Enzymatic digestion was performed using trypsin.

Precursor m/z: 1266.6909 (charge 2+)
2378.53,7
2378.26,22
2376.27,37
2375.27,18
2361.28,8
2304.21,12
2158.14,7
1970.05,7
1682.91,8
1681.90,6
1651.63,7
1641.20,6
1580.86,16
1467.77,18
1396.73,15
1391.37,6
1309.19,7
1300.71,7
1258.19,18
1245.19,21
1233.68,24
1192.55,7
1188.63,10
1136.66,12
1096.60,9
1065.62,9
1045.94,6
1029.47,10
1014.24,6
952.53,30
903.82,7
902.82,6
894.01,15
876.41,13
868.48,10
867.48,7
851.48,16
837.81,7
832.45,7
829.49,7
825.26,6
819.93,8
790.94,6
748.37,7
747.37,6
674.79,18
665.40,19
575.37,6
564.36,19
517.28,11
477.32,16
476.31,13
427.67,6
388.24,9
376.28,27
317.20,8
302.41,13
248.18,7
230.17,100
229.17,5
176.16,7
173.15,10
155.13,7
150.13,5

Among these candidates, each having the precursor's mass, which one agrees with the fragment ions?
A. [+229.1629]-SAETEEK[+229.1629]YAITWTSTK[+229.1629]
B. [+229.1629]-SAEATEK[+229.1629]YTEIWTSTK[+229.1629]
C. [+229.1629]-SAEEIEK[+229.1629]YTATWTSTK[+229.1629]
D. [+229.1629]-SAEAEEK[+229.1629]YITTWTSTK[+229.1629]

Pick A, [+229.1629]-SAETEEK[+229.1629]YAITWTSTK[+229.1629].

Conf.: confident, 99%
Fragment annotation: 230.17: cleaved tag; 952.53: y6; 376.28: y1; 1233.68: b7; 564.36: y3; 665.40: y4; 1467.77: b9; 851.48: y5; 477.32: y2; 1580.86: b10; 1396.73: b8; 876.41: b6; 1136.66: y8; 517.28: b3; 388.24: b2; 1065.62: y7; 1682.91: b11 M+1; 317.20: b1; 832.45: b11-18^2; 747.37: b5; 1681.90: b11; 790.94: b10^2